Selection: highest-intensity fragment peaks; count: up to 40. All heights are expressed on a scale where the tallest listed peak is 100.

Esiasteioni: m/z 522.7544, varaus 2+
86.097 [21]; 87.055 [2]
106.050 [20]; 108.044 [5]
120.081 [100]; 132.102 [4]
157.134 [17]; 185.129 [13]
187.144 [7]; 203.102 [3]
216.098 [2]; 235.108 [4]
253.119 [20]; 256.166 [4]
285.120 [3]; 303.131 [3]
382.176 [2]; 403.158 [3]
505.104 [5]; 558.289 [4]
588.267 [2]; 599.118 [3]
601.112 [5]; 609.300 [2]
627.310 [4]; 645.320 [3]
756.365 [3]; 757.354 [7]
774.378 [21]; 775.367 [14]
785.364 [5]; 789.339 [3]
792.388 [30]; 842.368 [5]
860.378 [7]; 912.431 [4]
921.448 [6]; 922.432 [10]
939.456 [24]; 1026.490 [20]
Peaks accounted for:
| m/z | ion |
|---|---|
| 106.05 | y1+ +S |
| 253.12 | y2+ +F |
| 588.27 | y5+ +TSF |
| 789.34 | y7+ +SN |
| 860.38 | y8+ +A |
| 185.13 | b2+ +AL |
| 256.17 | b3+ +A |
| 558.29 | b6+ +SNT |
| 645.32 | b7+ +S |
| 792.39 | b8+ +F |
| 939.46 | b9+ +F |
| 235.11 | y2-H2O+ |
| 382.18 | y3-H2O+ |
| 842.37 | y8-H2O+ |
| 627.31 | b7-H2O+ |
| 774.38 | b8-H2O+ |
| 775.37 | b8-NH3+ |
| 921.45 | b9-H2O+ |
| 922.43 | b9-NH3+ |
| 157.13 | a2+ |
| 216.10 | internal NT |
| 285.12 | internal SNT-H2O |
| 303.13 | internal SNT |
| 86.10 | L/I immonium |
| 87.06 | N immonium |
| 120.08 | F immonium |
Candidate: ALASNTSFFS
Estimated confidence: 0.99
Chemical formula: C47H69N11O16
Calculated monoisotopic mass: 1043.4924 Da
Mass error: +1.8 ppm
Matched intensity: 82%
Order not shown by the fragments: A1-L2, S4-N5

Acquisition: The sample originates from Homo sapiens. Sample details: run type: fraction series; strain: SK-N-MC expressing HLA-A*02:01; material: cells; health: Ewing sarcoma; treatment: untreated; extract: HLA class I peptides (bb7.2 immunoprecipitation); fraction: 1. No digest: the peptides were measured without adding a protease. Acquisition instrument: Orbitrap Fusion.